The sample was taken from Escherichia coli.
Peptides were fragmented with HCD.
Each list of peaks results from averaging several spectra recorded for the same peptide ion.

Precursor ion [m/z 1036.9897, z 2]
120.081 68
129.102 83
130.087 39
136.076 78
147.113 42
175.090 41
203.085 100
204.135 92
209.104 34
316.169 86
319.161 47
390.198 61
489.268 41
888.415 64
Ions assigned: y1 147.113, y2 204.135, y3 319.161, y4 390.198, y5 489.268, b2 203.085, b3 316.169, y1-18 129.102, y1-17 130.087, a2 175.090, internal-HA 209.104, imm F 120.081, imm Y 136.076
Assignment: MALAPC[+57.0215]HAFFQFYVADGK [90%]
Calculated monoisotopic mass: 2071.9648 Da
Bond coverage: 7 of 17
Protein match: Thymidylate synthase (thyA, P0A884)
Location: 141-158
Organism: Escherichia coli
Residues the ladder does not order: M1-A2, A4-Y13